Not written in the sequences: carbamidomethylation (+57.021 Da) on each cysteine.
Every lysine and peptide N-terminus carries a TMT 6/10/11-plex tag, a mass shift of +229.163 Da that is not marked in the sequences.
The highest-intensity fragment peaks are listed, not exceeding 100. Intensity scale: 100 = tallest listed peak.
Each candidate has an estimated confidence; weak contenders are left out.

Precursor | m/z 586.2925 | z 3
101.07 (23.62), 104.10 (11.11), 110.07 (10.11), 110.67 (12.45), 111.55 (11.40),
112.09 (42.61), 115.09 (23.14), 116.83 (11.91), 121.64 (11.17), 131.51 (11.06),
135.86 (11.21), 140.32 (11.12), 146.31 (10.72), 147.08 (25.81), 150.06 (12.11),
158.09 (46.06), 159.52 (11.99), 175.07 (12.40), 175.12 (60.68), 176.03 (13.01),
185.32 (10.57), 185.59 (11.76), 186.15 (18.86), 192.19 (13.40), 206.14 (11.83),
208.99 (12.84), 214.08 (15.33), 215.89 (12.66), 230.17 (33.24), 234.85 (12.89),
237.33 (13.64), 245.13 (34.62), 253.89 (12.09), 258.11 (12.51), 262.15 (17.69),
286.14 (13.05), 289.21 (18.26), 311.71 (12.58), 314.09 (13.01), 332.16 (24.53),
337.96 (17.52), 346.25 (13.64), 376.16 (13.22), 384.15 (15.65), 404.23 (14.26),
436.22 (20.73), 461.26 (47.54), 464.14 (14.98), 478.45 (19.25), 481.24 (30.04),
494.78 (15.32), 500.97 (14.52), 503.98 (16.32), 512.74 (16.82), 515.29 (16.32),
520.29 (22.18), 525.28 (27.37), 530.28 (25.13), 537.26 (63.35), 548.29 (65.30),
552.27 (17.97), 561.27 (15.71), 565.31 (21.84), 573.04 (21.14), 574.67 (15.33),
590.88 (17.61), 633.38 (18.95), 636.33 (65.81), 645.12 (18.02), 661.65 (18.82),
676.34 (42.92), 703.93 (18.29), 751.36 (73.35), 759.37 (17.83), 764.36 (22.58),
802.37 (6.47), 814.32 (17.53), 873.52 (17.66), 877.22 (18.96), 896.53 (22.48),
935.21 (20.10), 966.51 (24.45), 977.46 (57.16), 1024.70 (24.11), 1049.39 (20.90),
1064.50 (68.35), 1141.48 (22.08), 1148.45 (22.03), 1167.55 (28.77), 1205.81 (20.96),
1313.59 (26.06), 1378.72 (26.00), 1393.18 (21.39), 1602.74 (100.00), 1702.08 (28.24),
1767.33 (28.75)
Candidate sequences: {"SSGSQSSRDVTSSSR": "secure, 99%"}
Chemical formula: C64[13C]4H118N23[15N]O30; Calculated mass: 1755.8550 Da; Precursor mass error: +0.4 ppm; Share of listed intensity explained: 40%; Cleavages seen: 10 of 14; Measured neutral mass: 1755.856 Da
Peaks accounted for:
- 751.36: y7
- 1064.50: y10-NH3
- 636.33: y6
- 548.29: b4
- 537.26: y5
- 175.12: y1
- 977.46: y9-NH3
- 461.26: b3
- 158.09: y1-NH3
- 676.34: b5
- 112.09: imm R-NH3
- 245.13: y2-NH3
- 230.17: cleaved tag
- 530.28: b4-H2O
- 332.16: y3-NH3
- 101.07: imm Q
- 520.29: a4
- 436.22: y4
- 289.21: a1
- 552.27: b9-H2O++
- 262.15: y2
- 561.27: b9++
- 404.23: b2

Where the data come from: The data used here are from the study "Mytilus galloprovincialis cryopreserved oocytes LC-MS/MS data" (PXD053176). The specimen is from Mytilus galloprovincialis. Experimental condition: material: oocytes; multiplexed conditions: seawater control, DMSO 1.5 M, ethylene glycol 1.5 M, each cryoprotectant with flash freezing or monitored slow freezing; fraction: 2. Enzymatic digestion was performed using trypsin. The mass spectrometer was LTQ Orbitrap Elite.